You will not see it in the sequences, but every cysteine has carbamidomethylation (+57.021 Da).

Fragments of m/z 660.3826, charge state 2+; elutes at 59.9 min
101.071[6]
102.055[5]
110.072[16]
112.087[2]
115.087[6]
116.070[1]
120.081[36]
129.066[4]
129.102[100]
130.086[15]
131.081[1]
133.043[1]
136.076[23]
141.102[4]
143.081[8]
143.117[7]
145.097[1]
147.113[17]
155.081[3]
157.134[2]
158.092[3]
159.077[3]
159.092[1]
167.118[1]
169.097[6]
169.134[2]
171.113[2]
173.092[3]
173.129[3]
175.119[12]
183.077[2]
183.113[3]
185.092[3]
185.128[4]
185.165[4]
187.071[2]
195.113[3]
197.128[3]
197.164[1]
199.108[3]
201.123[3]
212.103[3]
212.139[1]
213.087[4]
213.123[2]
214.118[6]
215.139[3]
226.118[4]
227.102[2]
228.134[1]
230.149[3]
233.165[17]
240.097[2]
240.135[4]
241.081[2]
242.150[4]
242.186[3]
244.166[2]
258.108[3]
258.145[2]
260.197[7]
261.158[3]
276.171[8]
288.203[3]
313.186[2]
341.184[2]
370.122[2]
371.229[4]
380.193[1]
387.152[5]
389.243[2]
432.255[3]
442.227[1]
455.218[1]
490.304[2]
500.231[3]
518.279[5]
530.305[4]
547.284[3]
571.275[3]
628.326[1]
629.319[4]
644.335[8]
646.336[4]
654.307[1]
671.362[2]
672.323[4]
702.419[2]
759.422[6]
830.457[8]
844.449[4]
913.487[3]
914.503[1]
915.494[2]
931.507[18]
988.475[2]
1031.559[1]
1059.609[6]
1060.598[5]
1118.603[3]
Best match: LFKTALQEEIK, 99%
Modified residues: none
Bonds covered: 8 of 10
Precursor neutral mass: 1318.751 Da
Order taken from the database: L1-F2, K3-T4
Marked peaks: y1-H2O 129.102, immonium F 120.081, b8 931.507, y1 147.113, a2 233.165, y1-NH3 130.086, y7 830.457, y2 260.197, y9 1059.609, immonium Q 101.071, y6 759.422, internal-QEE 387.152, immonium E 102.055, y4 518.279, y5 646.336, y9²⁺ 530.305, y3-H2O 371.229, y5-NH3 629.319, y2-H2O 242.186, internal-LQEE 500.231, y8-H2O 913.487, b2 261.158, b4 490.304, y3 389.243, internal-ALQ 313.186, y5-H2O 628.326, internal-ALQE 442.227, b8-NH3 914.503

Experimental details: organism=Homo sapiens. Sample details: material: primary fibroblasts; treatment: untreated control; extract: cytoplasmic fraction; method: LC-MS/MS data-dependent, Q Exactive, label-free. Digestion was done with trypsin. Frag. method: HCD.